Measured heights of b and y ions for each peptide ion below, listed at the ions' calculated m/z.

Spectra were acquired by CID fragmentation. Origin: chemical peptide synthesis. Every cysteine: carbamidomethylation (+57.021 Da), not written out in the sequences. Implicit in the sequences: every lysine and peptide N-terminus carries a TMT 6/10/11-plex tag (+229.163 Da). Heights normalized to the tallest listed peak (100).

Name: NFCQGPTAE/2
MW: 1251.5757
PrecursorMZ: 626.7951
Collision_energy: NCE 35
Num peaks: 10
219.10 20 y2
417.20 40 y4
474.22 60 y5
491.28 10 b2
602.28 40 y6
651.31 50 b3
762.31 20 y7
779.37 100 b4
836.39 70 b5
1034.49 70 b7

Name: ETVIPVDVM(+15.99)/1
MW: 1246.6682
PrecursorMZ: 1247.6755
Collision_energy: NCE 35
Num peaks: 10
359.21 2 b1
460.26 9 b2
559.33 31 b3
576.27 10 y5
672.41 100 b4
689.35 3 y6
769.47 3 b5
868.53 15 b6
983.56 76 b7
1082.63 41 b8

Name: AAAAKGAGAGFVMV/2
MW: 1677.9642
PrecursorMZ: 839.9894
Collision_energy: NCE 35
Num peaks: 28
301.21 3 b1
372.24 3 b2
443.28 3 b3
500.32 4 b7^2+
514.32 2 b4
528.83 7 b8^2+
564.35 10 b9^2+
592.86 22 b10^2+
623.32 2 y6
654.37 1 y12^2+
666.40 70 b11^2+
680.34 2 y7
689.89 4 y13^2+
715.93 100 b12^2+
751.38 3 y8
781.45 88 b13^2+
808.40 63 y9
871.58 5 b5
928.60 2 b6
999.64 5 b7
1056.66 2 b8
1127.69 2 b9
1165.66 1 y10
1236.70 4 y11
1307.73 2 y12
1331.78 1 b11
1378.77 2 y13
1430.85 1 b12

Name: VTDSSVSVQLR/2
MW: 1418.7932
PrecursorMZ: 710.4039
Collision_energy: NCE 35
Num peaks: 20
288.20 2 y2
301.68 11 y5^2+
329.24 18 b1
416.26 2 y3
430.29 7 b2
515.33 4 y4
545.31 89 b3
546.29 6 y10^2+
602.36 9 y5
632.35 6 b4
719.38 8 b5
788.46 8 y7
818.45 11 b6
875.49 100 y8
905.48 10 b7
990.52 11 y9
1004.55 8 b8
1091.57 57 y10
1132.60 14 b9
1245.69 11 b10

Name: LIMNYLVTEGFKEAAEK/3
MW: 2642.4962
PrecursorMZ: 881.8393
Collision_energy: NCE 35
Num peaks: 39
343.25 31 b1
376.28 31 y1
456.34 29 b2
505.32 18 y2
567.35 14 y6^2+
576.36 23 y3
587.38 20 b3
640.88 14 y7^2+
647.39 34 y4
669.40 100 y8^2+
701.42 45 b4
733.92 17 y9^2+
776.44 28 y5
784.44 46 y10^2+
833.97 29 y11^2+
864.49 62 b5
890.52 14 y12^2+
934.54 32 b12^2+
972.05 14 y13^2+
977.57 35 b6
999.06 25 b13^2+
1029.07 38 y14^2+
1034.58 32 b14^2+
1070.10 26 b15^2+
1076.64 34 b7
1094.59 80 y15^2+
1133.69 17 y6
1134.62 57 b16^2+
1151.13 82 y16^2+
1177.69 9 b8
1280.76 5 y7
1306.73 17 b9
1337.78 17 y8
1363.75 5 b10
1466.83 6 y9
1510.82 6 b11
1567.87 14 y10
1666.94 5 y11
1780.03 2 y12

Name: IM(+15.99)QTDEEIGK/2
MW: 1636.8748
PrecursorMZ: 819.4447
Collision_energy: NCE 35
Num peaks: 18
343.25 34 b1
376.28 15 y1
433.30 44 y2
490.29 8 b2
546.38 49 y3
618.35 7 b3
675.42 30 y4
719.40 7 b4
804.47 100 y5
834.42 45 b5
919.49 24 y6
963.47 15 b6
1020.54 23 y7
1092.51 30 b7
1148.60 12 y8
1205.59 20 b8
1262.61 9 b9
1295.64 23 y9

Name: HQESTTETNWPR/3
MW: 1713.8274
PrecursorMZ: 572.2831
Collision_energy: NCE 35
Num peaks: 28
175.12 4 y1
248.15 7 b2^2+
272.17 9 y2
312.67 16 b3^2+
356.18 11 b4^2+
367.23 7 b1
401.70 2 y6^2+
406.71 4 b5^2+
452.22 3 y7^2+
457.23 4 b6^2+
458.25 9 y3
495.29 5 b2
502.74 2 y8^2+
521.75 100 b7^2+
546.26 3 y9^2+
624.33 6 b3
629.30 12 b9^2+
673.34 15 y5
674.81 7 y11^2+
711.36 7 b4
722.34 13 b10^2+
770.87 2 b11^2+
802.38 10 y6
812.41 3 b5
903.43 8 y7
913.46 1 b6
1004.48 3 y8
1091.51 2 y9

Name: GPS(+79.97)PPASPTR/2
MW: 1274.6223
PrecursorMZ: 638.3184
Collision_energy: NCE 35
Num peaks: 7
287.19 2 b1
373.22 2 y3
460.25 2 y4
531.29 2 y5
551.24 11 b3
725.39 100 y7
816.39 1 b6

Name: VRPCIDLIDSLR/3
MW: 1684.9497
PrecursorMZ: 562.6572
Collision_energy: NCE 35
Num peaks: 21
175.12 5 y1
329.24 1 b1
358.72 1 y6^2+
371.72 1 b4^2+
375.24 39 y3
485.34 45 b2
490.26 6 y4
542.31 7 b7^2+
552.79 2 y9^2+
598.85 6 b8^2+
601.32 1 y10^2+
603.35 6 y5
656.37 100 b9^2+
699.88 19 b10^2+
716.43 22 y6
742.42 3 b4
756.43 5 b11^2+
831.46 7 y7
944.54 1 y8
1083.62 1 b7
1201.62 1 y10

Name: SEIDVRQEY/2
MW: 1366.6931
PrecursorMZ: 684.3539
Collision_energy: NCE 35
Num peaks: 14
317.20 1 b1
446.24 6 b2
465.27 6 b6^2+
529.30 2 b7^2+
559.33 3 b3
593.82 10 b8^2+
595.28 2 y4
674.36 88 b4
694.35 100 y5
773.42 5 b5
809.38 2 y6
922.46 3 y7
929.53 1 b6
1051.51 1 y8

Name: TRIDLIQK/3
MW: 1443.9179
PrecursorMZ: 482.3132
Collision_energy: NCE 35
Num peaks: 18
244.16 7 b2^2+
252.67 2 y2^2+
300.71 2 b3^2+
309.21 7 y3^2+
331.22 1 b1
358.22 100 b4^2+
376.28 14 y1
414.76 13 b5^2+
471.30 9 b6^2+
487.32 7 b2
504.33 26 y2
535.33 8 b7^2+
557.86 2 y7^2+
617.42 11 y3
715.43 2 b4
730.50 35 y4
828.51 2 b5
941.60 2 b6

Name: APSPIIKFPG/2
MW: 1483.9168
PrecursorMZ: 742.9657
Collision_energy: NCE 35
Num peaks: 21
301.21 33 b1
320.16 1 y3
395.75 1 y5^2+
398.26 2 b2
485.29 10 b3
500.82 4 y7^2+
582.34 5 b4
583.39 85 b7^2+
592.87 6 y9^2+
656.92 100 b8^2+
677.42 19 y4
695.43 13 b5
705.45 4 b9^2+
790.50 12 y5
808.51 11 b6
903.59 2 y6
1000.64 18 y7
1087.67 4 y8
1165.77 2 b7
1184.72 67 y9
1312.84 2 b8

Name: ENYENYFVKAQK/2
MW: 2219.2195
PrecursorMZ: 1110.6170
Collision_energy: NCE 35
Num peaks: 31
359.21 10 b1
376.28 22 y1
473.26 14 b2
504.33 21 y2
575.37 43 y3
589.89 3 y6^2+
636.32 17 b3
671.42 8 y7^2+
728.44 27 y8^2+
765.36 44 b4
792.96 7 y9^2+
823.43 28 b9^2+
858.95 18 b10^2+
874.49 16 y10^2+
879.40 30 b5
922.98 59 b11^2+
931.51 90 y11^2+
932.63 90 y4
1031.70 100 y5
1042.47 36 b6
1178.77 51 y6
1189.54 38 b7
1288.60 54 b8
1341.83 27 y7
1455.87 49 y8
1584.92 17 y9
1645.86 39 b9
1716.90 20 b10
1747.98 10 y10
1844.96 23 b11
1862.02 12 y11

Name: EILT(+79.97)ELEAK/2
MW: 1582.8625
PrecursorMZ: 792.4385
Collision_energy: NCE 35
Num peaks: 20
345.22 1 y4^2+
359.21 34 b1
376.28 46 y1
447.31 59 y2
472.30 36 b2
500.25 3 y6^2+
556.79 1 y7^2+
576.36 47 y3
585.38 47 b3
613.34 4 y8^2+
689.44 89 y4
766.39 19 b4
818.48 100 y5
895.44 13 b5
999.50 8 y6
1008.52 25 b6
1112.58 11 y7
1137.56 31 b7
1208.60 19 b8
1225.66 14 y8